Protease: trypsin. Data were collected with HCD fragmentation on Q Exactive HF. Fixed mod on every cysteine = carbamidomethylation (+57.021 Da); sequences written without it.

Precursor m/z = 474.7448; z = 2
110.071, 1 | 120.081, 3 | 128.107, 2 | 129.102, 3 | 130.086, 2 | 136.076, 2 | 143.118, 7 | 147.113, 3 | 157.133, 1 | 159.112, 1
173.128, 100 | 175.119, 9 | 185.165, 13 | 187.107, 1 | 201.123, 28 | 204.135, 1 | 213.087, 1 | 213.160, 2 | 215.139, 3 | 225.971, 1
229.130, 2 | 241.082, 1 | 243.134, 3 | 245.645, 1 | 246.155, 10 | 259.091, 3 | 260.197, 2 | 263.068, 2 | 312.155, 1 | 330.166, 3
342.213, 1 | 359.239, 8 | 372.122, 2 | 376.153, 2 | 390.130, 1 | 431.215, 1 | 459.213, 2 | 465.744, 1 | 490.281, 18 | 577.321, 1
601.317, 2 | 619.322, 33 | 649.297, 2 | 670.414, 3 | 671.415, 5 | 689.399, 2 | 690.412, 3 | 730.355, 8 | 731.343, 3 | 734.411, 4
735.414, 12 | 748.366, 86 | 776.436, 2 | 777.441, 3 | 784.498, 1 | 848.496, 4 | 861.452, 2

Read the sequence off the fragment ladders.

The precursor appears at m/z 474.7448 with charge 2+; its neutral mass is 947.475 Da.

y series, reading in from the C-terminus, initial value water plus a proton (19.018):
y1 175.119: +156.101 = R
y2 246.155: +71.036 = A
y3 359.239: +113.084 = L/I
y4 490.281: +131.042 = M
y5 619.322: +129.041 = E
y6 748.366: +129.044 = E
y7 861.452: +113.086 = L/I
Going from the last y ion to the whole peptide (MH+): 87.03 = S

b ladder, starting at 1.007 for a proton, read from the N-terminus:
b2 201.123: +200.116 = tentatively L/I + S, or T + V, order unknown
b3 330.166: +129.043 = E
b4 459.213: +129.047 = E

The matched sequence, SLEEMLAR, has a theoretical mass of 947.475 Da. Telling L from I takes more than these masses.

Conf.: 0.99
Annotated peaks:
a2	173.128
y1	175.119
b2	201.123
int LE-CO	215.139
y2-NH3	229.130
int EE-H2O	241.082
int LE	243.134
y4++	245.645
y2	246.155
int EE	259.091
b3-H2O	312.155
b3	330.166
y3-NH3	342.213
y3	359.239
int EEM-H2O	372.122
int EEM	390.130
a4	431.215
b4	459.213
prec-H2O++	465.744
y4	490.281
y5-H2O	601.317
y5	619.322
y6-H2O	730.355
y6-NH3	731.343
y6	748.366
y7	861.452